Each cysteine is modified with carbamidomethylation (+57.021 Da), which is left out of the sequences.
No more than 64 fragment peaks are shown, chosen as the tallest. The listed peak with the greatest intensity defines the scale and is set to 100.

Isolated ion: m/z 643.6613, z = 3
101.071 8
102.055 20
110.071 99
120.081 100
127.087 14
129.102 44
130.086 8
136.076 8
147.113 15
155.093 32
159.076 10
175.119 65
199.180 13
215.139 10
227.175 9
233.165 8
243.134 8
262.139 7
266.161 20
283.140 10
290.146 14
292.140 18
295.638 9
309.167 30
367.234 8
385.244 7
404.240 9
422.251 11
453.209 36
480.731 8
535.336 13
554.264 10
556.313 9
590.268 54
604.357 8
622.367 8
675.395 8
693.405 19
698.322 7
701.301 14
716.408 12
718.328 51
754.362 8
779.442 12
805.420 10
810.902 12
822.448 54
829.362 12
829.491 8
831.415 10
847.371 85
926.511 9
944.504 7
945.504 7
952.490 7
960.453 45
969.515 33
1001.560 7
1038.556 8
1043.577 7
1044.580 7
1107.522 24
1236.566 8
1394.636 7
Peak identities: 101.071 -> imm. Q, 102.055 -> imm. E, 110.071 -> imm. H, 120.081 -> imm. F, 136.076 -> imm. Y, 159.076 -> int. SA, 175.119 -> y1, 199.180 -> int. LL-CO, 215.139 -> int. LE-CO, 227.175 -> int. LL, 243.134 -> int. LE, 290.146 -> y2, 292.140 -> b2-NH3, 295.638 -> y4++, 309.167 -> b2, 385.244 -> int. LLSA, 404.240 -> b3-H2O, 422.251 -> b3, 453.209 -> y3, 480.731 -> y7++, 535.336 -> b4, 554.264 -> y8++, 590.268 -> y4, 604.357 -> b5-H2O, 622.367 -> b5, 675.395 -> b6-H2O, 693.405 -> b6, 701.301 -> y5-NH3, 718.328 -> y5, 754.362 -> y12++, 805.420 -> b7-NH3, 810.902 -> y13++, 822.448 -> b7, 829.362 -> y6-H2O, 847.371 -> y6, 952.490 -> b8-NH3, 960.453 -> y7, 969.515 -> b8, 1107.522 -> y8, 1236.566 -> y9, 1394.636 -> y11
ID: (carb)-HKLLSAEFLEQHYDR (prob. 98%)
Mods: carbamylation on the N-terminus
Molecular formula: C86H129N25O26
Monoisotopic mass: 1927.9541 Da
Taxon: Homo sapiens
Measured neutral mass: 1927.962 Da

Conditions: The sample comes from Homo sapiens. Experimental condition: clinical group: histologically normal; time: adult; material: CD4+ T cells; extract: SDS-PAGE gel protein fractionation; method: gel fractionation, LTQ Orbitrap Velos; fraction: 21. The enzyme used for digestion was trypsin. Fragmentation: HCD.